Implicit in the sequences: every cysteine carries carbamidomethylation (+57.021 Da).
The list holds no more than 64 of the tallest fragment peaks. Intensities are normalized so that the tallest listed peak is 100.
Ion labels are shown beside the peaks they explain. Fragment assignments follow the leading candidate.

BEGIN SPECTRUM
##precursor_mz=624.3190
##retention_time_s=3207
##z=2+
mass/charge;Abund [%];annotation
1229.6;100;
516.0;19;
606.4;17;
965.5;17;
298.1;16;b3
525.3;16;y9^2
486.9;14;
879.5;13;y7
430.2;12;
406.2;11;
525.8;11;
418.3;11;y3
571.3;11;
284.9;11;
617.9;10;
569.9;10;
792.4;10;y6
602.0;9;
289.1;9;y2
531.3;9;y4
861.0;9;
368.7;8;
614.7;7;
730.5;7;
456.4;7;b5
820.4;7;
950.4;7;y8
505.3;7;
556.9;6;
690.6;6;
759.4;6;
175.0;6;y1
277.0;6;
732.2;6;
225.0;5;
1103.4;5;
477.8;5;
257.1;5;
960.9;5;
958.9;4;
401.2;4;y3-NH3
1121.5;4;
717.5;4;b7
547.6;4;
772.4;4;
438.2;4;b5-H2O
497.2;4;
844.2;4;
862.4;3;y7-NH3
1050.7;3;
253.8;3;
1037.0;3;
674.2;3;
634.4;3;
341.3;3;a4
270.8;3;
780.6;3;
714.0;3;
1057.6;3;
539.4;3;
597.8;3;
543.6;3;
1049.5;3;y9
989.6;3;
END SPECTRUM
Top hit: VVVASCTLENR
Estimated confidence: 0.99
Monoisotopic mass: 1246.6340 Da
Precursor error: -8.4 ppm
Share of listed intensity explained: 23%
Bonds covered: 8 of 10
From protein: 4Fe-4S dicluster domain-containing protein (dnm_036620, A0A975GP77)

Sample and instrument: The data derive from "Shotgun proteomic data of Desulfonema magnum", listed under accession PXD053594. Sample source (organism): Desulfonema magnum str. Montpellier. Sample conditions: material: cells; medium: propionate; extract: whole-cell lysate, in-solution tryptic digest (shotgun). Proteins were digested with trypsin. What were the spectra measured on? Bruker Daltonics amaZon series. Fragment masses are of low resolution, good to about 0.5 m/z.